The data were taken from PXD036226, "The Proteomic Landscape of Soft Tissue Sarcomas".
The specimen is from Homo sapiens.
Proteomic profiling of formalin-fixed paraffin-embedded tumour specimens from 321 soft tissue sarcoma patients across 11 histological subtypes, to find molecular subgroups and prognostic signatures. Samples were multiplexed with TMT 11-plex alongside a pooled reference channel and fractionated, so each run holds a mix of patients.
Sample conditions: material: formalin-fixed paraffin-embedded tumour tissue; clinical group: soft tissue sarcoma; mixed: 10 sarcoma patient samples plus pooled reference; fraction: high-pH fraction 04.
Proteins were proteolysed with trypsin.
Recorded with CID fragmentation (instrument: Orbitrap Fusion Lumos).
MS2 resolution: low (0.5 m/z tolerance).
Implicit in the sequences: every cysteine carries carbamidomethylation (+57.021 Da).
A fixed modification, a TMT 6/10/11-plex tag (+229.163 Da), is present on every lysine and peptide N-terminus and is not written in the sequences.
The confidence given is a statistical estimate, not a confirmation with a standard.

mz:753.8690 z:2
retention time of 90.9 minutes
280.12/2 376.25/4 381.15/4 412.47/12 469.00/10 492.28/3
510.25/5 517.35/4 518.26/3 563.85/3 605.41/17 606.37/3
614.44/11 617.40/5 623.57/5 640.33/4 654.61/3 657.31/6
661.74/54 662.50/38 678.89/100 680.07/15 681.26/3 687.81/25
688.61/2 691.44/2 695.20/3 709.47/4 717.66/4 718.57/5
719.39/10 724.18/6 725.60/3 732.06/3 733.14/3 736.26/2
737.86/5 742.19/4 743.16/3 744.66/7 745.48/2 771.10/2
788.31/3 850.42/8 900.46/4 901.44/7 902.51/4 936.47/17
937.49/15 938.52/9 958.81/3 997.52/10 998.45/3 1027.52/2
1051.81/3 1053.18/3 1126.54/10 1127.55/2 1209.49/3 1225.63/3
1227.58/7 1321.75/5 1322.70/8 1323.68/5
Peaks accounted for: 1126.54 b7 | 719.39 b4 | 997.52 b6 | 850.42 b5 | 1227.58 b8 | 901.44 y7 | 657.31 y5 | 510.25 y4 | 902.51 y7 M+1 | 381.15 y3 | 640.33 y5-NH3 | 1209.49 b8-H2O | 788.31 y6 | 998.45 b6 M+1 | 492.28 y4-H2O | 691.44 a4 | 1127.55 b7 M+1 | 280.12 y2
Putative IDs:
1. M(ox)TQIMFETFN (prob. 0.90)
Modifications: oxidation on M1
Theoretical neutral mass: 1505.7097 Da
Error: +9.1 ppm
Matched intensity: 17%
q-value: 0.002
Cleavage: one end was not made by the enzyme
Order taken from the database: M1-Q3, F9-N10